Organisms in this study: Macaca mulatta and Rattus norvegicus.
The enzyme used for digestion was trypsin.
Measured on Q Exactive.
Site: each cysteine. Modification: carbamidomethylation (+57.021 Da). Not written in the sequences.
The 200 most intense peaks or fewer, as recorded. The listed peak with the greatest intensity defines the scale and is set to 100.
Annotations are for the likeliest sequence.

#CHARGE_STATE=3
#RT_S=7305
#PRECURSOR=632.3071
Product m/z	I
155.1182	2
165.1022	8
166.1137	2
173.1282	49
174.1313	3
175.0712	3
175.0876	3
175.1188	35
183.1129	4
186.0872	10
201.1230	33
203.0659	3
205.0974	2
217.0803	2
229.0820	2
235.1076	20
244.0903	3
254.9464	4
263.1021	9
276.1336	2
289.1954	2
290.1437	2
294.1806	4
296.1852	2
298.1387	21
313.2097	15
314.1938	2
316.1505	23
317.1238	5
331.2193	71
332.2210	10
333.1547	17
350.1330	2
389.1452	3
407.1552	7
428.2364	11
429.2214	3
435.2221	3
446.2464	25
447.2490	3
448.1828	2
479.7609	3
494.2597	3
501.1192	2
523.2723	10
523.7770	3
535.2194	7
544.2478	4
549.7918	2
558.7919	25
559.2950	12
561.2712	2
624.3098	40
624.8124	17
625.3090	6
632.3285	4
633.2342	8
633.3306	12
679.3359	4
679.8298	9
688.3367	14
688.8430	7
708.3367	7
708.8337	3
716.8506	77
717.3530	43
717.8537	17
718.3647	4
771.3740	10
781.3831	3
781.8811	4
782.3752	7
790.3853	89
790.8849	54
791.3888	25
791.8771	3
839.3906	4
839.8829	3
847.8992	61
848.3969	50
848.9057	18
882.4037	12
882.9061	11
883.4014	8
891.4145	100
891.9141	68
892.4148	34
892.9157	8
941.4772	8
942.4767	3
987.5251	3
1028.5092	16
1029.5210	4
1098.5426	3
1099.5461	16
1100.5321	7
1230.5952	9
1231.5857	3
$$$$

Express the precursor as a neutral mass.
It comes to 1893.899 Da, via (m/z − 1.00728) × 3.

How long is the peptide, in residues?
The peptide is 17 residues long.

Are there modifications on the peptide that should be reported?
No, none to report.

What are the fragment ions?
175.1188  y(1)
331.2193  y(2)
166.1137  y(2)++
446.2464  y(3)
561.2712  y(4)
479.7609  y(8)++
523.2723  y(9)++
558.7919  y(10)++
624.3098  y(11)++
688.3367  y(12)++
716.8506  y(13)++
790.3853  y(14)++
847.8992  y(15)++
891.4145  y(16)++
201.1230  b(2)
316.1505  b(3)
313.2097  y(2)-H2O
314.1938  y(2)-NH3
428.2364  y(3)-H2O
429.2214  y(3)-NH3
544.2478  y(4)-NH3
771.3740  y(6)-NH3
941.4772  y(8)-NH3
1028.5092  y(9)-NH3
1099.5461  y(10)-NH3
1230.5952  y(11)-NH3
679.3359  y(12)-H2O++
679.8298  y(12)-NH3++
708.3367  y(13)-NH3++
781.3831  y(14)-H2O++
839.3906  y(15)-NH3++
882.4037  y(16)-H2O++
183.1129  b(2)-H2O
298.1387  b(3)-H2O
173.1282  a(2)
175.0712  int SD-CO
186.0872  int GQ
203.0659  int SD
205.0974  int FG
235.1076  int DF-CO
263.1021  int DF
333.1547  int FGQ
350.1330  int SDF
407.1552  int SDFG
448.1828  int DFGQ
174.1313  a(2) iso1
332.2210  y(2) iso1
447.2490  y(3) iso1
523.7770  y(9)++ iso1
559.2950  y(10)++ iso1
624.8124  y(11)++ iso1
625.3090  y(11)++ iso2
688.8430  y(12)++ iso1
708.8337  y(13)-NH3++ iso1
717.3530  y(13)++ iso1
717.8537  y(13)++ iso2
781.8811  y(14)-H2O++ iso1
790.8849  y(14)++ iso1
791.3888  y(14)++ iso2
848.3969  y(15)++ iso1
848.9057  y(15)++ iso2
882.9061  y(16)-H2O++ iso1
883.4014  y(16)-H2O++ iso2
891.9141  y(16)++ iso1
892.4148  y(16)++ iso2
892.9157  y(16)++ iso3
942.4767  y(8)-NH3 iso1
1029.5210  y(9)-NH3 iso1

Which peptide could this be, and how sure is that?
ISDFGQMASGLNIDDRR 99%

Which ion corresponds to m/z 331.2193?
Ion y(2) is the peak at m/z 331.2193: the last 2 residues (RR), charge 1+.

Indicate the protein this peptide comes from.
Microtubule-associated protein (MAP2, F6Y384, Macaca mulatta), residues 1050 to 1066; the same sequence is also encoded elsewhere (other genes: 1).

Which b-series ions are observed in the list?
b2 and b3.